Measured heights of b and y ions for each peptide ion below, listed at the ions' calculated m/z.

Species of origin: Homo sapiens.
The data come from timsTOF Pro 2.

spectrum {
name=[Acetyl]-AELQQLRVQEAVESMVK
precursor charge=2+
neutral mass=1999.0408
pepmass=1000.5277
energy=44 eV
#m/e, relative abundance, assignment
246.181, 706, y2
377.222, 706, y3
464.254, 814, y4
484.240, 830, b4
593.296, 1000, y5
692.365, 899, y6
725.383, 488, b6
763.402, 574, y7
881.484, 380, b7
892.444, 372, y8
980.552, 403, b8
1020.503, 814, y9
1108.611, 380, b9
1119.571, 822, y10
1237.654, 450, b10
1275.673, 419, y11
1308.691, 372, b11
1407.759, 364, b12
1536.802, 256, b13
}

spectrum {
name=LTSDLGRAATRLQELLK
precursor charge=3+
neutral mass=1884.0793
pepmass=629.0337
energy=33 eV
#m/e, relative abundance, assignment
373.281, 435, y3
417.198, 720, b4
571.817, 362, b11 2+
630.382, 565, y5
678.410, 338, y12 2+
692.389, 420, b13 2+
734.952, 580, y13 2+
743.405, 246, b7
756.910, 357, b14 2+
792.465, 618, y14 2+
813.452, 1000, b15 2+
814.442, 473, b8
835.981, 744, y15 2+
869.994, 903, b16 2+
886.505, 594, y16 2+
}

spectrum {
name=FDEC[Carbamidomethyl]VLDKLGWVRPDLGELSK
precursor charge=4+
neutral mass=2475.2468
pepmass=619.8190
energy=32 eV
#m/e, relative abundance, assignment
263.103, 320, b2
392.145, 360, b3
533.293, 543, y5
552.176, 365, b4
557.317, 1000, y10 2+
646.377, 482, y6
650.356, 386, y11 2+
651.244, 51, b5
678.867, 614, y12 2+
735.409, 538, y13 2+
764.328, 360, b6
799.457, 462, y14 2+
856.970, 376, y15 2+
858.457, 350, y8
913.512, 391, y16 2+
963.046, 391, y17 2+
1007.450, 427, b8
1043.062, 406, y18 2+
1065.520, 584, b18 2+
1299.706, 96, y11
}

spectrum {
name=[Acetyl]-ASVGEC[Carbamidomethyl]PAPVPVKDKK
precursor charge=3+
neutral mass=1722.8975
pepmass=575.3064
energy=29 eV
#m/e, relative abundance, assignment
275.208, 394, y2
300.155, 416, b3
357.177, 216, b4
357.729, 552, y6 2+
455.790, 292, y8 2+
486.219, 530, b5
518.330, 305, y4
539.835, 841, y10 2+
619.850, 812, y11 2+
684.371, 276, y12 2+
712.882, 1000, y13 2+
714.451, 225, y6
762.416, 216, y14 2+
805.932, 130, y15 2+
813.519, 102, y7
910.572, 470, y8
911.393, 156, b9
1078.662, 219, y10
}

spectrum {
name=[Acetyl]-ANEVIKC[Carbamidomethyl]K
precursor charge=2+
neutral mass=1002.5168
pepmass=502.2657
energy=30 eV
#m/e, relative abundance, assignment
307.143, 392, y2
357.140, 506, b3
435.238, 949, y3
456.209, 684, b4
548.323, 312, y4
569.293, 511, b5
647.391, 1000, y5
776.433, 245, y6
857.419, 304, b7
890.476, 481, y7
}

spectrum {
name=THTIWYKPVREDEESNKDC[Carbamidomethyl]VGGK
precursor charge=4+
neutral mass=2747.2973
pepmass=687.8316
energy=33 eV
#m/e, relative abundance, assignment
239.114, 1000, b2
261.156, 828, y3
340.162, 633, b3
382.192, 891, y7 2+
439.213, 891, y8 2+
453.246, 492, b4
520.255, 367, y5
611.772, 922, y11 2+
635.282, 219, y6
639.325, 961, b5
669.286, 281, y12 2+
763.377, 805, y7
802.388, 586, b6
828.412, 703, b13 2+
892.934, 617, b14 2+
909.918, 875, y16 2+
973.965, 664, y17 2+
993.471, 578, b16 2+
1057.519, 70, b17 2+
1115.032, 602, b18 2+
1148.537, 602, y19 2+
1195.047, 570, b19 2+
1222.537, 414, y11
}

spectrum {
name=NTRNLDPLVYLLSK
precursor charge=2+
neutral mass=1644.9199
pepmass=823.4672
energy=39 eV
#m/e, relative abundance, assignment
347.229, 442, y3
460.313, 984, y4
599.326, 946, b5
623.376, 364, y5
714.353, 1000, b6
835.529, 419, y7
924.490, 256, b8
932.582, 922, y8
1023.558, 194, b9
1186.621, 520, b10
1412.790, 279, b12
1499.822, 78, b13
}

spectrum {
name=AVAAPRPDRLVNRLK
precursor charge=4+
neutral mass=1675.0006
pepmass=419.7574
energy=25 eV
#m/e, relative abundance, assignment
242.150, 828, b3
449.801, 455, y7 2+
530.341, 1000, y4
555.841, 918, y9 2+
629.409, 425, y5
682.418, 657, y11 2+
717.936, 978, y12 2+
742.493, 515, y6
1110.674, 351, y9
}

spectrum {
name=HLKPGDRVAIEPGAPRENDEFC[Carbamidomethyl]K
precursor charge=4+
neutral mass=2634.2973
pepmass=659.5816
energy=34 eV
#m/e, relative abundance, assignment
251.150, 929, b2
454.212, 649, y3
544.322, 740, b10 2+
583.254, 747, y4
608.844, 1000, b11 2+
648.346, 753, b6
710.320, 545, y12 2+
721.399, 610, b14 2+
969.519, 578, b18 2+
1087.637, 520, b10
1091.554, 643, b20 2+
}

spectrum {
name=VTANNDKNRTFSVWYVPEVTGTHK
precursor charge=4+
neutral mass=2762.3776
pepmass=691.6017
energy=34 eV
#m/e, relative abundance, assignment
284.172, 207, y2
385.219, 81, y3
386.203, 90, b4
434.730, 379, y8 2+
442.241, 148, y4
484.264, 94, y9 2+
500.246, 62, b5
507.260, 121, b9 2+
543.289, 119, y5
565.796, 58, y10 2+
615.273, 78, b6
642.357, 124, y6
658.835, 112, y11 2+
674.834, 90, b12 2+
724.368, 241, b13 2+
751.886, 74, y13 2+
771.400, 277, y7
817.408, 357, b14 2+
825.420, 111, y14 2+
857.411, 65, b8
868.452, 1000, y8
875.944, 73, y15 2+
898.939, 281, b15 2+
948.474, 53, b16 2+
967.521, 43, y9
1130.584, 25, y10
1261.628, 52, b11
1282.138, 61, y22 2+
1348.660, 34, b12
1447.729, 84, b13
}

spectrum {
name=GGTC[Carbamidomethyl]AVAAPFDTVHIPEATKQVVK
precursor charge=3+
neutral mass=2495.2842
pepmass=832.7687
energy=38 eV
#m/e, relative abundance, assignment
376.129, 470, b4
447.166, 502, b5
473.308, 97, y4
500.295, 470, y9 2+
546.234, 1000, b6
601.403, 521, y5
617.271, 539, b7
688.308, 484, b8
749.361, 419, b15 2+
904.999, 456, y16 2+
940.517, 922, y17 2+
976.036, 433, y18 2+
999.583, 350, y9
1025.570, 862, y19 2+
1061.089, 304, y20 2+
1249.726, 41, y11
}

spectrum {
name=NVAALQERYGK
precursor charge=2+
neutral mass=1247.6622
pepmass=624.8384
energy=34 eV
#m/e, relative abundance, assignment
214.119, 668, b2
285.156, 564, b3
356.193, 405, b4
469.277, 646, b5
523.299, 323, y4
652.341, 39, y5
726.378, 284, b7
780.400, 418, y6
893.484, 362, y7
964.521, 509, y8
1035.558, 1000, y9
1045.542, 194, b9
1102.564, 185, b10
}

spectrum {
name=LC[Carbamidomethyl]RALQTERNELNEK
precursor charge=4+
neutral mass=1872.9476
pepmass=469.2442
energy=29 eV
#m/e, relative abundance, assignment
274.122, 252, b2
276.155, 535, y2
390.198, 241, y3
430.223, 597, b3
451.738, 272, y7 2+
501.260, 258, b4
503.282, 347, y4
566.783, 283, y9 2+
614.344, 160, b5
621.822, 291, b10 2+
630.813, 347, y10 2+
686.344, 1000, b11 2+
687.355, 384, y11 2+
722.873, 174, y12 2+
742.403, 177, b6
742.886, 325, b12 2+
746.368, 280, y6
799.907, 286, b13 2+
800.924, 255, y13 2+
864.428, 34, b14 2+
902.469, 140, y7
1132.559, 182, y9
}

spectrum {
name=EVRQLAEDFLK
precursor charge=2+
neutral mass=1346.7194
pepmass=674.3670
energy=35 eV
#m/e, relative abundance, assignment
260.197, 759, y2
407.265, 384, y3
513.278, 917, b4
522.292, 662, y4
626.362, 428, b5
697.399, 865, b6
722.372, 504, y6
826.442, 586, b7
941.469, 887, b8
963.515, 722, y8
1088.537, 1000, b9
1201.621, 624, b10
}